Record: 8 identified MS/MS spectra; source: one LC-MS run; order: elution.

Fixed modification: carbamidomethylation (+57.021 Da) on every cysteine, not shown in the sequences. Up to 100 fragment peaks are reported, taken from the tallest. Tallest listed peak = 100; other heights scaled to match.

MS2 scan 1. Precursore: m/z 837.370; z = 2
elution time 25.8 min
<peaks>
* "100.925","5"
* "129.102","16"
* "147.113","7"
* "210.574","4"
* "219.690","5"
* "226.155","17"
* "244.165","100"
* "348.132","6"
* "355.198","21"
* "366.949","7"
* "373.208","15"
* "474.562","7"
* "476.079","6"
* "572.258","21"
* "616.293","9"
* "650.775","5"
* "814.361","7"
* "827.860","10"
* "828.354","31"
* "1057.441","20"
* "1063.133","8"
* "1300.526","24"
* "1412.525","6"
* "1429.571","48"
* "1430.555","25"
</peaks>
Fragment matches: 147.113 y1+, 244.165 y2+, 373.208 y3+, 616.293 y5+, 572.258 b4+, 814.361 b6+, 1057.441 b8+, 1300.526 b10+, 650.775 b10++, 1429.571 b11+, 129.102 y1-H2O+, 226.155 y2-H2O+, 355.198 y3-H2O+, 827.860 parent-H2O++, 828.354 parent-NH3++
Putative IDs:
1. NRWDQNQDQDEPK picked at isotope +1, 0.99
Modifications: none
Cleavages seen: 6 of 12

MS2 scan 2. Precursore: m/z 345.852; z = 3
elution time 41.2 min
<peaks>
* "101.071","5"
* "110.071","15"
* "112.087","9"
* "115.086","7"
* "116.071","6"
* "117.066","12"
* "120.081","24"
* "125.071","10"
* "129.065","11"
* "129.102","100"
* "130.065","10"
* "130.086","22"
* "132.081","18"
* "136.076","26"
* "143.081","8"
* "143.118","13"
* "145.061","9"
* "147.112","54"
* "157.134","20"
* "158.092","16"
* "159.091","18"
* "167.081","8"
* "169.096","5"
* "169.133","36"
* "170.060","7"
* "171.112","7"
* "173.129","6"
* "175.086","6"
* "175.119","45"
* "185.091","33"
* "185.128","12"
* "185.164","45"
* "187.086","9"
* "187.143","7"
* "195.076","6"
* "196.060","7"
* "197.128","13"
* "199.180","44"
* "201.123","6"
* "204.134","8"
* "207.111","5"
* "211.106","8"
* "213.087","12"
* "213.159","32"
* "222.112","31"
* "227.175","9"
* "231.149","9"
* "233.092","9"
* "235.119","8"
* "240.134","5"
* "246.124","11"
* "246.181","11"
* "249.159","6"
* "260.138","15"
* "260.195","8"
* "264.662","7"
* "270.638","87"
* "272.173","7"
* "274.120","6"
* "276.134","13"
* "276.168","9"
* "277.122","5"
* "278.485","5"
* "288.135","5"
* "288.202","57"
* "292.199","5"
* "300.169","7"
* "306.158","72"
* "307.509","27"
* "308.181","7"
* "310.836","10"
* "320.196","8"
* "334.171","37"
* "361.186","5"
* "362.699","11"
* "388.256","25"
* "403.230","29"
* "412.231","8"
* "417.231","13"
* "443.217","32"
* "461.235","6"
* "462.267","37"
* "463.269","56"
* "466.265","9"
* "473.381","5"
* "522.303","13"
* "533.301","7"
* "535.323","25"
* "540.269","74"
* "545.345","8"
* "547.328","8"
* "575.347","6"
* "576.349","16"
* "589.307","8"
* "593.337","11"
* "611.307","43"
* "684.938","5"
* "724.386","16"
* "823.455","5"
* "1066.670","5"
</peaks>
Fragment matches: 175.119 y1+, 306.158 y2+, 443.217 y3+, 222.112 y3++, 540.269 y4+, 270.638 y4++, 611.307 y5+, 724.386 y6+, 362.699 y6++, 823.455 y7+, 412.231 y7++, 307.509 y8+++, 213.087 b2+, 158.092 y1-NH3+, 195.076 b2-H2O+, 185.091 a2+, 110.071 imm. H, 112.087 imm. R-NH3
Putative IDs:
1. DPVLAPHMR, 0.99
Modifications: none
Cleavages seen: 8 of 8

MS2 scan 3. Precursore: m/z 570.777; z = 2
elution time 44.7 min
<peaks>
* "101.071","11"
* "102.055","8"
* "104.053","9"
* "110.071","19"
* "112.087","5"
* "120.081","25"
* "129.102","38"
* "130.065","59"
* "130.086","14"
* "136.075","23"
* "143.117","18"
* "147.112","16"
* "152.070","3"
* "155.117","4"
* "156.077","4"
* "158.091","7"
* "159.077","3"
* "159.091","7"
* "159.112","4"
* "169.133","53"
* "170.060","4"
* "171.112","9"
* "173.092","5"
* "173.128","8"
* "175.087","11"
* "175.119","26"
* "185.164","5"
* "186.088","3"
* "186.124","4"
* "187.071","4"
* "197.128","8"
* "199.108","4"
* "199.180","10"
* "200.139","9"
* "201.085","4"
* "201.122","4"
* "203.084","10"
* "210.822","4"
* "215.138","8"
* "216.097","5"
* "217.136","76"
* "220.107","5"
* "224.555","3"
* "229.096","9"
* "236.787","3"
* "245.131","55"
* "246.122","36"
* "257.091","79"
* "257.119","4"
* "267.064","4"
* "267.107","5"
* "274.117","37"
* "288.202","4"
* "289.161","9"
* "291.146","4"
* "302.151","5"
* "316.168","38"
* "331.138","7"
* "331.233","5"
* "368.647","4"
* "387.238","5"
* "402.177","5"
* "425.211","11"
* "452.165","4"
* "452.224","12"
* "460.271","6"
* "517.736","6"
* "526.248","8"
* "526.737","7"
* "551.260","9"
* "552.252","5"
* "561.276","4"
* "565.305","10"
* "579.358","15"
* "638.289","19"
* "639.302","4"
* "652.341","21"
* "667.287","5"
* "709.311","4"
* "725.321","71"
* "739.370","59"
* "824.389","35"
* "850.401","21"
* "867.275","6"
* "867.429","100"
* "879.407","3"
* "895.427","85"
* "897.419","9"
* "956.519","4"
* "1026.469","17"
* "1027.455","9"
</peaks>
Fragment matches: 175.119 y1+, 551.260 y5+, 638.289 y6+, 725.321 y7+, 824.389 y8+, 895.427 y9+, 1026.469 y10+, 245.131 b2+, 316.168 b3+, 158.091 y1-NH3+, 217.136 a2+, 561.276 parent-H2O++, 302.151 internal MAV, 104.053 imm. M, 112.087 imm. R-NH3
Putative IDs:
1. IMAVSSSMASR picked at isotope +1, 0.90
Modifications: none
Cleavages seen: 7 of 10

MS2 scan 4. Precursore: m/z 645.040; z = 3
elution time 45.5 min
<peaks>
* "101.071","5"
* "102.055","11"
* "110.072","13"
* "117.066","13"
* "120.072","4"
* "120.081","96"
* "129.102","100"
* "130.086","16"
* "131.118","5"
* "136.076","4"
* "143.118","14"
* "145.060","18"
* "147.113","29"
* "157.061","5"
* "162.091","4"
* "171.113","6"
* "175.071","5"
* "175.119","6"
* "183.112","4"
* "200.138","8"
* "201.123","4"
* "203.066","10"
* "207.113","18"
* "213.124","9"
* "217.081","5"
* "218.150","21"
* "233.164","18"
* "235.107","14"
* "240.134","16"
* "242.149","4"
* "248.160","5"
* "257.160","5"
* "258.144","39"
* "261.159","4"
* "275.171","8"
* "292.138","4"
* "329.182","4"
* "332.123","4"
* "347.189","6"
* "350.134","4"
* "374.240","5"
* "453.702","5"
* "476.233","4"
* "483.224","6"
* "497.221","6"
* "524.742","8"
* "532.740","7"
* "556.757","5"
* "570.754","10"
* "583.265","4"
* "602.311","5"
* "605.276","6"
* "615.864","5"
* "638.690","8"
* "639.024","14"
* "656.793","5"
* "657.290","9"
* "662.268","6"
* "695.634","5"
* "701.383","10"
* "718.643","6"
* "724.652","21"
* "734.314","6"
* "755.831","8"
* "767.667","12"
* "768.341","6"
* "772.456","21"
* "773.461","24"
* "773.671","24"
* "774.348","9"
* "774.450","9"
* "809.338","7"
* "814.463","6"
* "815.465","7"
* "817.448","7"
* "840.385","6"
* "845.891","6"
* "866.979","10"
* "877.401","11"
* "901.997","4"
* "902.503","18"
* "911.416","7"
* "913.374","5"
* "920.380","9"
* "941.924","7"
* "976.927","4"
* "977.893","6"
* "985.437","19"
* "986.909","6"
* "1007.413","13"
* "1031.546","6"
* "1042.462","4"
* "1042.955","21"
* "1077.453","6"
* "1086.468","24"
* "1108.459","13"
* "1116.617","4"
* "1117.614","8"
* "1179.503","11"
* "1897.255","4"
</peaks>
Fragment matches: 147.113 y1+, 275.171 y2+, 374.240 y3+, 772.456 y7+, 1116.617 y10+, 200.138 b2+, 258.144 b5++, 602.311 b6+, 701.383 b7+, 814.463 b8+, 129.102 y1-H2O+, 130.086 y1-NH3+, 257.160 y2-H2O+, 183.112 b2-NH3+, 101.071 imm. Q, 102.055 imm. E, 773.461 y7+ isotope, 815.465 b8+ isotope, 1117.614 y10+ isotope
Putative IDs:
1. KAVESSVISEKPSTIVQK picked at isotope +3, 0.90
Modifications: none
Cleavages seen: 9 of 17
Protein: VPS9 domain-containing protein (AXG93_4875s1520, A0A176WQ45)
Residues: 397-414

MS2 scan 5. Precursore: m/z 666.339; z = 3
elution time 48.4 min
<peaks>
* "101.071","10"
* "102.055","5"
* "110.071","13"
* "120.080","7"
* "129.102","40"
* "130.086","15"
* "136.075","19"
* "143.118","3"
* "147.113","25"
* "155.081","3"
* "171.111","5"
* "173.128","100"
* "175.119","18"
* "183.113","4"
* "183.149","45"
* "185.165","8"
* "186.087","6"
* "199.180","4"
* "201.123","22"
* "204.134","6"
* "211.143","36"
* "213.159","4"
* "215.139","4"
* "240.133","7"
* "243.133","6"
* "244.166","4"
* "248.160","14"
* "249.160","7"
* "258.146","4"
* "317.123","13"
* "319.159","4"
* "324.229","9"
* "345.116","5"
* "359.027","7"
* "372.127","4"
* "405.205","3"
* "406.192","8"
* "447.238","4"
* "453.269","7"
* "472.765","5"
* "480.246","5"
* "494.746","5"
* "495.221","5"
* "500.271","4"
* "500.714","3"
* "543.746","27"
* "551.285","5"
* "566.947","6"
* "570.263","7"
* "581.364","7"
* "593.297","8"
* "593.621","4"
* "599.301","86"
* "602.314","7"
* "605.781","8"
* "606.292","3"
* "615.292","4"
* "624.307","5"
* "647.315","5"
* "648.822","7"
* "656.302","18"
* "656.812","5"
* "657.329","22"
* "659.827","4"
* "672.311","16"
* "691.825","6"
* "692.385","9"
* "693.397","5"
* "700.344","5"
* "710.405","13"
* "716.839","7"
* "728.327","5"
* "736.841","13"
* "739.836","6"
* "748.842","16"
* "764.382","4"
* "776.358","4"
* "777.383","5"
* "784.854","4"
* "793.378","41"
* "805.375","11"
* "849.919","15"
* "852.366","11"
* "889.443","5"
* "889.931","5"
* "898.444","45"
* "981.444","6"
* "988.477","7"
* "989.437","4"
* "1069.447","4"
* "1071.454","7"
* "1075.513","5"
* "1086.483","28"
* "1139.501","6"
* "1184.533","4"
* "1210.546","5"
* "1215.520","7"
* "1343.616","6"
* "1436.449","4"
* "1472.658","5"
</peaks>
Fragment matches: 147.113 y1+, 248.160 y2+, 480.246 y4+, 852.366 y7+, 989.437 y8+, 495.221 y8++, 1086.483 y9+, 543.746 y9++, 1215.520 y10+, 1343.616 y11+, 672.311 y11++, 1472.658 y12+, 736.841 y12++, 793.378 y13++, 849.919 y14++, 566.947 y14+++, 898.444 y15++, 599.301 y15+++, 201.123 b2+, 129.102 y1-H2O+, 130.086 y1-NH3+, 1069.447 y9-NH3+, 728.327 y12-NH3++, 784.854 y13-NH3++, 889.443 y15-H2O++, 889.931 y15-NH3++, 183.113 b2-H2O+, 173.128 a2+, 324.229 internal PLL, 453.269 internal PLLE, 500.271 internal LEKE, 581.364 internal PLLEK, 710.405 internal PLLEKE, 102.055 imm. E, 110.071 imm. H
Putative IDs:
1. TVPLLEKEPHNEETMTK picked at isotope +1, 0.99
Modifications: none
Cleavages seen: 12 of 16
Protein: ADP-ribosylhydrolase ARH3 (Mp_3g13360, A0AAF6B0D9)
Residues: 318-334

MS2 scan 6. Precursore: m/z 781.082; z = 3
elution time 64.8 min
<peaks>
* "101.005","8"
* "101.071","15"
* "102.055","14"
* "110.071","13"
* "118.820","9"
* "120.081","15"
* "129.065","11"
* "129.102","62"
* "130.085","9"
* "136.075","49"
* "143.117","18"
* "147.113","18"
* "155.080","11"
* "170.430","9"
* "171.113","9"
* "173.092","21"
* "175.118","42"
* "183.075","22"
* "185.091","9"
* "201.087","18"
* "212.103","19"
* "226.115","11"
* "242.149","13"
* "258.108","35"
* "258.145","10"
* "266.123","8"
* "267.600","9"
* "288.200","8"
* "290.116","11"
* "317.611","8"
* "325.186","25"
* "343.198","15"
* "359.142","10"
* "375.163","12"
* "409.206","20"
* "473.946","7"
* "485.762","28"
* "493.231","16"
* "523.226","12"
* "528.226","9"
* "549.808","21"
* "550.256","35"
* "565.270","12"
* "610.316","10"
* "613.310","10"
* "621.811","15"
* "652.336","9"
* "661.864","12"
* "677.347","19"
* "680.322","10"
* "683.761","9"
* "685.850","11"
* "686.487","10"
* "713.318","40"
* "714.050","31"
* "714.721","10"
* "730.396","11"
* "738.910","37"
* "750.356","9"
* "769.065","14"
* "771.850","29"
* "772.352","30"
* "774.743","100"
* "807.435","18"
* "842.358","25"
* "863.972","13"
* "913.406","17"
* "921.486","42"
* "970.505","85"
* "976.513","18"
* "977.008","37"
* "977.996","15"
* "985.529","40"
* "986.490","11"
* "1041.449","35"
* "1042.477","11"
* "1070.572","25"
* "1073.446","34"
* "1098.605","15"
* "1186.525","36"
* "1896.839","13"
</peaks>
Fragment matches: 175.118 y1+, 970.505 y8+, 485.762 y8++, 1098.605 y9+, 549.808 y9++, 738.910 y12++, 807.435 y13++, 863.972 y14++, 921.486 y15++, 985.529 y16++, 1070.572 y18++, 714.050 y18+++, 201.087 b2+, 258.108 b3+, 565.270 b10++, 621.811 b11++, 685.850 b12++, 661.864 y11-NH3++, 730.396 y12-NH3++, 976.513 y16-H2O++, 977.008 y16-NH3++, 183.075 b2-H2O+, 613.310 b11-NH3++, 677.347 b12-NH3++, 102.055 a1+, 173.092 a2+, 774.743 parent-H2O+++, 129.065 internal AG, 143.117 internal GI-CO, 171.113 internal GI, 242.149 internal IQ, 266.123 internal HQ, 101.071 imm. Q, 110.071 imm. H
Putative IDs:
1. EAGIQDIHHQIKPEEVELVR picked at isotope +1, 0.99
Modifications: none
Cleavages seen: 11 of 19
Protein: Elongator complex protein 3 (AXG93_3309s1260, A0A176W4J5)
Residues: 432-451

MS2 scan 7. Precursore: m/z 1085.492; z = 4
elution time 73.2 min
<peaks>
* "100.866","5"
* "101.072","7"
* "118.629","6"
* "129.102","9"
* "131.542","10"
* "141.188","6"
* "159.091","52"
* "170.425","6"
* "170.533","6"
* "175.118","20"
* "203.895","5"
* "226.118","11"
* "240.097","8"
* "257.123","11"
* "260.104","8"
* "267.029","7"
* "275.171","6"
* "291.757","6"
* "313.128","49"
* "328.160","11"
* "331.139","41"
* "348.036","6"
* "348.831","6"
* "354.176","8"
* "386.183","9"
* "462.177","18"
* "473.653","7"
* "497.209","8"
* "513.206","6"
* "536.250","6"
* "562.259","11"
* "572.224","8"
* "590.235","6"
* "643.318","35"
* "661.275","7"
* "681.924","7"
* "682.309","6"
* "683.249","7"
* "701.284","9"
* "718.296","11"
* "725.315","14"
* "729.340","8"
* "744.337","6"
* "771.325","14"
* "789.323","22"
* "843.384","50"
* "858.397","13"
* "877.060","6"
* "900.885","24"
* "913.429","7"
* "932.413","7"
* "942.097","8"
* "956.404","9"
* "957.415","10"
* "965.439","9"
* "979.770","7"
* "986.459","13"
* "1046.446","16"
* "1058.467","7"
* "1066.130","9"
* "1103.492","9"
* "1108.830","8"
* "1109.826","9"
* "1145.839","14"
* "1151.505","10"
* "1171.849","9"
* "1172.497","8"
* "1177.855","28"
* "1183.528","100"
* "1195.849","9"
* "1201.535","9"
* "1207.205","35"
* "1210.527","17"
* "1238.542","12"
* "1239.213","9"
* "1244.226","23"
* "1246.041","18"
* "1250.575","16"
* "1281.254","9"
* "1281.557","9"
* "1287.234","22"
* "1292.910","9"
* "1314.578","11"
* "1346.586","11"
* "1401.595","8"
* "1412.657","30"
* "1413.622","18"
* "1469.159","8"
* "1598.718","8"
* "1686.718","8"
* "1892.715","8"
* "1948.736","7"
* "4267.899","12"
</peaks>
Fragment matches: 175.118 y1+, 643.318 y5+, 386.183 y6++, 858.397 y7+, 986.459 y8+, 562.259 y9++, 1238.542 y10+, 1401.595 y11+, 843.384 y14++, 900.885 y15++, 1046.446 y17++, 1210.527 y20++, 1246.041 y21++, 1314.578 y22++, 1412.657 y24++, 942.097 y24+++, 1183.528 y30+++, 1207.205 y31+++, 331.139 b3+, 462.177 b4+, 590.235 b5+, 718.296 b6+, 789.323 b7+, 956.404 y16-NH3++, 1201.535 y20-H2O++, 313.128 b3-H2O+, 572.224 b5-H2O+, 701.284 b6-NH3+, 771.325 b7-H2O+, 1058.467 b19-NH3++, 1346.586 b24-NH3++, 1598.718 b28-H2O++, 226.118 internal PQ, 257.123 internal QQ, 260.104 internal MQ, 328.160 internal QQA, 354.176 internal PQQ, 725.315 internal PQQNEQ, 159.091 imm. W
Putative IDs:
1. GSWMQQAPQQNEQPVHASQLYQN[+0.9840]GNLYDHQSQPNQER picked at isotope +2, 0.85
Modifications: deamidation on N23
Cleavages seen: 20 of 36
Protein: CG-1 domain-containing protein (AXG93_3016s1380, A0A176WCI9)
Residues: 539-575

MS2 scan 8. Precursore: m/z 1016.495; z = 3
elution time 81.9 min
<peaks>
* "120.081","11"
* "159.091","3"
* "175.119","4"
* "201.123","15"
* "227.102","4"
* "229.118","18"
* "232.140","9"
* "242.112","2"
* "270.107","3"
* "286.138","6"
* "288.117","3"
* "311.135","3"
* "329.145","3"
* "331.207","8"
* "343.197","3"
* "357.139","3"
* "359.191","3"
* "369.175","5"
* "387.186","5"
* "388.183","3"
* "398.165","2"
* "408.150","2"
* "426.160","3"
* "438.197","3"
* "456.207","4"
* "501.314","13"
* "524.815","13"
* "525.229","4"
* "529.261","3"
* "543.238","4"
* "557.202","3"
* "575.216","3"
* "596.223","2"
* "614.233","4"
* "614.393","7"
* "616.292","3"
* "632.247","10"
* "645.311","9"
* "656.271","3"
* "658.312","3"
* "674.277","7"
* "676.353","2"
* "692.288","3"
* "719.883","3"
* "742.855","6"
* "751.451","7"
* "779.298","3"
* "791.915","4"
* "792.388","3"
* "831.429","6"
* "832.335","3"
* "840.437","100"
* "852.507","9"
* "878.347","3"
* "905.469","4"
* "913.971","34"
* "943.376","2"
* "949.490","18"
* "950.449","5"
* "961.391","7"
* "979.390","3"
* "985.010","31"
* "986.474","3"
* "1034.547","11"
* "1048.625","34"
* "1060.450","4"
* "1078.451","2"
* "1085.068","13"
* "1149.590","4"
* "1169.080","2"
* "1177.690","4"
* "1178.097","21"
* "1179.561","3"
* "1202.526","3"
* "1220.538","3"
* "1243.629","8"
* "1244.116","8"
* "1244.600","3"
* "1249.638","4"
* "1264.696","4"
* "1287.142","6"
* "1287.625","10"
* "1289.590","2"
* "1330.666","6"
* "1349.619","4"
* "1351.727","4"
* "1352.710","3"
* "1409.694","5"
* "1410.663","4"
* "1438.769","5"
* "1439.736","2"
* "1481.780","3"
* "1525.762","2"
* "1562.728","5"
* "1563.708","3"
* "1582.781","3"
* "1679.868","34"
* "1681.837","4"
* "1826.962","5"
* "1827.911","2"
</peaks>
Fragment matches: 175.119 y1+, 232.140 y2+, 331.207 y3+, 501.314 y5+, 614.393 y6+, 751.451 y7+, 852.507 y8+, 1048.625 y10+, 524.815 y10++, 1264.696 y12+, 1351.727 y13+, 1438.769 y14+, 719.883 y14++, 791.915 y16++, 1679.868 y17+, 840.437 y17++, 1826.962 y18+, 913.971 y18++, 949.490 y19++, 985.010 y20++, 1034.547 y21++, 1085.068 y22++, 1149.590 y23++, 1178.097 y24++, 1243.629 y25++, 1287.142 y26++, 1330.666 y27++, 1409.694 y29++, 229.118 b2+, 286.138 b3+, 387.186 b4+, 692.288 b7+, 878.347 b9+, 979.390 b10+, 1078.451 b11+, 1220.538 b13+, 831.429 y17-H2O++, 905.469 y18-NH3++, 1169.080 y24-H2O++, 369.175 b4-H2O+, 456.207 b5-H2O+, 543.238 b6-H2O+, 674.277 b7-H2O+, 961.391 b10-H2O+, 1060.450 b11-H2O+, 1202.526 b13-H2O+, 1349.619 b14-H2O+, 201.123 a2+, 359.191 a4+, 227.102 internal EP, 242.112 internal PGS, 270.107 internal EGT-H2O, 288.117 internal EGT, 329.145 internal PGSS, 343.197 internal TVAA, 120.081 imm. F
Putative IDs:
1. VEGTSSMGETVAAFPGSSSSEPVTHLGIVGR picked at isotope +1, 0.99
Modifications: none
Cleavages seen: 25 of 30
Protein: Tetratricopeptide SHNi-TPR domain-containing protein (AXG93_1520s1310, A0A176VHB6)
Residues: 378-408

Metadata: Sample: Marchantia polymorpha. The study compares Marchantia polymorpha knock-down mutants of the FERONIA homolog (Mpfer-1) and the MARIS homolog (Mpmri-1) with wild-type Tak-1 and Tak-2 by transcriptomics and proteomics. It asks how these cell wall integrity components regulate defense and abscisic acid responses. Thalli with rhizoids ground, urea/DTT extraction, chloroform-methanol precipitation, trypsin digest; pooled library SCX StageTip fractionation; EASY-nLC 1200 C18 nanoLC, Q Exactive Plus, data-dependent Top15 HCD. enzyme=trypsin. These are HCD spectra acquired on Q Exactive Plus.